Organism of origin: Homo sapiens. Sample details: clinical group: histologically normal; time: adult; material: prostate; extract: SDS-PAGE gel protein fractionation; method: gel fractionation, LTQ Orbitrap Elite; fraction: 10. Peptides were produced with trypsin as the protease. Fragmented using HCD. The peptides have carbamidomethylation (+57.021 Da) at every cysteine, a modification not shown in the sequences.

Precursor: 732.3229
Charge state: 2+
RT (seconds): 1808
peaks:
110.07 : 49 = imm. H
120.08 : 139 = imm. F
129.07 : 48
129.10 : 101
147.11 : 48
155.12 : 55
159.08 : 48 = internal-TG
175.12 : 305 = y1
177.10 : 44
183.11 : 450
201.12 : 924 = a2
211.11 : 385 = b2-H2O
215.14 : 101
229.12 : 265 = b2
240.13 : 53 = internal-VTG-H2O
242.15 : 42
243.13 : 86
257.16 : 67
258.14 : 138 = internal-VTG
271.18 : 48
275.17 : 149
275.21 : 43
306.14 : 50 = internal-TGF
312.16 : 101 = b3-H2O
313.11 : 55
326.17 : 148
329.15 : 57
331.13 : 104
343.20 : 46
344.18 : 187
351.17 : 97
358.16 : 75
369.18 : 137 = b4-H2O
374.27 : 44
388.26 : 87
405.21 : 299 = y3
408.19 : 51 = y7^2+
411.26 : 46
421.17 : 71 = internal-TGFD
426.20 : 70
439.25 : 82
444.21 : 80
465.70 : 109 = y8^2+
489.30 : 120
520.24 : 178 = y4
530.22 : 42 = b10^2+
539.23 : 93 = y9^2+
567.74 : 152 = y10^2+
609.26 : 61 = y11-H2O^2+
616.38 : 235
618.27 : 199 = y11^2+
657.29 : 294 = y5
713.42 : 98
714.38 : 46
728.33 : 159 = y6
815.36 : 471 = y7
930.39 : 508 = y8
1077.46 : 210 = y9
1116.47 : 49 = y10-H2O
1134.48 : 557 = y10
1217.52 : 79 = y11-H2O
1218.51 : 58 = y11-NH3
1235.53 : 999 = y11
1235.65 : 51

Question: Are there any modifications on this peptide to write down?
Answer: Yes; acetylation on the N-terminus.

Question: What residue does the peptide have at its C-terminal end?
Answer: Arginine, written R.

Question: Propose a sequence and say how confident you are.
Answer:
#1 [Acetyl]-SVTGFDSAHDTER (99%)

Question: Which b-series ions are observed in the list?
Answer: b2 and b10.

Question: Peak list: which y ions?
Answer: y1, y3, y4, y5, y6, y7, y8, y9, y10 and y11.